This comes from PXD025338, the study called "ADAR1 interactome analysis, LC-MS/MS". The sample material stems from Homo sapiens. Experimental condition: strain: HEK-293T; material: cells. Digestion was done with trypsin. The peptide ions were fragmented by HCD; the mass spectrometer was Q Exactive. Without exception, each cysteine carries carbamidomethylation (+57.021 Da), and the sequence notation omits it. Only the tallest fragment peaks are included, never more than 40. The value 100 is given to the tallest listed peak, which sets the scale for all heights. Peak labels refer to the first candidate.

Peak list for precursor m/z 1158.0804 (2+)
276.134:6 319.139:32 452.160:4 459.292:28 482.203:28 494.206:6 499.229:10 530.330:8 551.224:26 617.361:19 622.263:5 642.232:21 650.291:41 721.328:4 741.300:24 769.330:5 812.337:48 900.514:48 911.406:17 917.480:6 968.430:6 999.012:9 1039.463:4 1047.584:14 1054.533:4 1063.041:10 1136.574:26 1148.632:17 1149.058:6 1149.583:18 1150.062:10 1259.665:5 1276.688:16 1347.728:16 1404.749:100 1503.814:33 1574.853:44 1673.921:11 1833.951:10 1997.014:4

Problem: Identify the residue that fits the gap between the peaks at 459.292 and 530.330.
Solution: The difference is 71.038, which corresponds to alanine (A), residue mass 71.037.

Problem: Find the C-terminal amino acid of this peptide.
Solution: Lysine, written K.

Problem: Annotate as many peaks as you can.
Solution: {"459.292": "y_4", "530.330": "y_5 +A", "617.361": "y_6 +S", "900.514": "y_9 +PSV", "1047.584": "y_10 +F", "1148.632": "y_11 +T", "1276.688": "y_12 +Q", "1347.728": "y_13 +A", "1404.749": "y_14 +G", "1503.814": "y_15 +V", "1574.853": "y_16 +A", "1673.921": "y_17 +V", "1833.951": "y_18 +C", "917.480": "y_18 2+", "1997.014": "y_19 +Y", "999.012": "y_19 2+", "1063.041": "y_20 2+ +Q", "319.139": "b_2 +(carb)-FQ", "482.203": "b_3 +Y", "642.232": "b_4 +C", "741.300": "b_5 +V", "812.337": "b_6 +A", "911.406": "b_7 +V", "968.430": "b_8 +G", "1039.463": "b_9 +A", "1259.665": "y_12-NH3", "1054.533": "y_20-NH3 2+", "452.160": "int(QYC)", "494.206": "int(YCVA)", "551.224": "int(QYCV)"}

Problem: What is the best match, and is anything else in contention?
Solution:
  (carb)-FQYCVAVGAQTFPSVSAPSKK | fairly confident

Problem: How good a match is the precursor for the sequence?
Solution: The calculated m/z comes out at 1158.0781, for an error of +2.0 ppm.